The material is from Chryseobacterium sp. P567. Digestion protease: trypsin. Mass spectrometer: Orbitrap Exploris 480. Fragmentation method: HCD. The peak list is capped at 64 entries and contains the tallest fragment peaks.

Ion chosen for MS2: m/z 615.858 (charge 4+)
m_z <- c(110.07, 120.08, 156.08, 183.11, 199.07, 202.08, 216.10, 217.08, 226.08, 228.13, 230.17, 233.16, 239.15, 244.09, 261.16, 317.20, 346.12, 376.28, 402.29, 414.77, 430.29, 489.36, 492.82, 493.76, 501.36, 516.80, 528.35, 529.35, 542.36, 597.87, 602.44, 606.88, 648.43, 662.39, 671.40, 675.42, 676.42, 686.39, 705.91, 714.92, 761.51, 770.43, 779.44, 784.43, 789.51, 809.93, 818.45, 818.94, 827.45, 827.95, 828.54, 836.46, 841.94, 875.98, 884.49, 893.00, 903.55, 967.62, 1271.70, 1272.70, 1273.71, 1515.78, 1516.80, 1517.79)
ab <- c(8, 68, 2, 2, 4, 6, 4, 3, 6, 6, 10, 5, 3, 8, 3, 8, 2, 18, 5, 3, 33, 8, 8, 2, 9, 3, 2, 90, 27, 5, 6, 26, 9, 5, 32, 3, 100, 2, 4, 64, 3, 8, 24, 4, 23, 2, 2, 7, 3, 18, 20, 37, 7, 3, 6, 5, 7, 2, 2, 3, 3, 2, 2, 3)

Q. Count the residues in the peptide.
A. Length: 17 residues.

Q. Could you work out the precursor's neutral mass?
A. (m/z − 1.00728) × 4 = 2459.403 Da.

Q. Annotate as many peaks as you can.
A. 376.28 = y1, 489.36 = y2, 602.44 = y3, 828.54 = y5, 414.77 = y5(2+), 492.82 = y6(2+), 542.36 = y7(2+), 606.88 = y8(2+), 671.40 = y9(2+), 714.92 = y10(2+), 779.44 = y11(2+), 836.46 = y12(2+), 893.00 = y13(2+), 317.20 = b1, 430.29 = b2, 529.35 = b3, 676.42 = b4, 789.51 = b5, 903.55 = b6, 967.62 = y6-17, 597.87 = y8-18(2+), 662.39 = y9-18(2+), 705.91 = y10-18(2+), 770.43 = y11-18(2+), 827.45 = y12-18(2+), 827.95 = y12-17(2+), 884.49 = y13-17(2+), 402.29 = a2, 501.36 = a3, 648.43 = a4, 761.51 = a5, 199.07 = int(ES-18), 216.10 = int(NE-28), 217.08 = int(ES), 226.08 = int(NE-18), 228.13 = int(LN), 233.16 = int(FL-28), 244.09 = int(NE), 261.16 = int(FL), 346.12 = int(ESE), 120.08 = immonium F, 230.17 = cleaved tag

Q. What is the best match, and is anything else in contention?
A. [+229.1629]-SLVFLNESEEVRPELIK[+229.1629]
Match probability: 0.99

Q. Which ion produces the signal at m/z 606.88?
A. m/z 606.88 represents y8(2+), namely the last 8 residues (EVRPELIK), charge 2+.

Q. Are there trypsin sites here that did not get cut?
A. Zero.